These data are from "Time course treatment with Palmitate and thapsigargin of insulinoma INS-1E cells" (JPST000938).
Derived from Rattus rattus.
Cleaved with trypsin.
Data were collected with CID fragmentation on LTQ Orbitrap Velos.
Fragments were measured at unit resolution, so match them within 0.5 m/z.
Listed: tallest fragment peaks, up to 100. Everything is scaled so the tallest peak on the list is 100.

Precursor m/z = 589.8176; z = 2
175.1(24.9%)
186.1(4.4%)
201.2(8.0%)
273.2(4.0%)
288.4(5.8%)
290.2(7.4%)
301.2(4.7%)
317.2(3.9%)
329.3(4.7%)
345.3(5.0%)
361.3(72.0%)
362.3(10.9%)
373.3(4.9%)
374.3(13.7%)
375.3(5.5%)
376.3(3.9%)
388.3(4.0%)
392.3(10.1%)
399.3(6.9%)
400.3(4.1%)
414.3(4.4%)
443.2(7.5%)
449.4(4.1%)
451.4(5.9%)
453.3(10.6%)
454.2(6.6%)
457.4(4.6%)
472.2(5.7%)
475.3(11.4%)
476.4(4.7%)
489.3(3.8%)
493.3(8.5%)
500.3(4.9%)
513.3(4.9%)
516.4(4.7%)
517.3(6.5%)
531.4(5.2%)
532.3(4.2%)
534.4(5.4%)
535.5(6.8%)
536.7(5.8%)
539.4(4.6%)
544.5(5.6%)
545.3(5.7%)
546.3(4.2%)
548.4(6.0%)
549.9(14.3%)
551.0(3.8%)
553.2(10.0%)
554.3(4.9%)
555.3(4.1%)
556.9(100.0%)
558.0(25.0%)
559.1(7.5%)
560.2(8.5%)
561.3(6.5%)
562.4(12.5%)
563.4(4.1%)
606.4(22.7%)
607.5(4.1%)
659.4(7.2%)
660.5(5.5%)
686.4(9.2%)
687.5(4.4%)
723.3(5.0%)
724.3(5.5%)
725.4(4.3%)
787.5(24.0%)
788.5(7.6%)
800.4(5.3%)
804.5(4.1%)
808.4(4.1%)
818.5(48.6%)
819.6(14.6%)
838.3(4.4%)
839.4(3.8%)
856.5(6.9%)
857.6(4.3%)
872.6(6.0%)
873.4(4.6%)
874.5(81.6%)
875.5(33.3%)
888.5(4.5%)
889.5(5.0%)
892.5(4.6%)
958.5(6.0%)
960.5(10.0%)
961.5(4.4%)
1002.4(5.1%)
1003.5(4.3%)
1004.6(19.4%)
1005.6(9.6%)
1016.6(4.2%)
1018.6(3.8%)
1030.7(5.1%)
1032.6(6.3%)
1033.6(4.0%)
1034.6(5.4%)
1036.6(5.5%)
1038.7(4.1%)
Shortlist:
1) [+304.2054]-STLPDADR [99%]
Elemental formula: C42[13C]7H83N14[15N]O18; Calculated monoisotopic mass: 1177.6246 Da; Precursor mass error: -3.3 ppm; Intensity explained: 32%; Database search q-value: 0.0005
Fragment ions: y1 175.1 | y2 290.2 | y3 361.3 | y6 686.4 | y7 787.5 | b1 392.3 | b2 493.3 | b3 606.4 | b5 818.5 | b6 889.5 | b7 1004.6 | y2-17 273.2 | b2-18 475.3 | y3 M+1 362.3 | b3 M+1 607.5 | y6 M+1 687.5 | y7 M+1 788.5 | b5 M+1 819.6 | b7 M+1 1005.6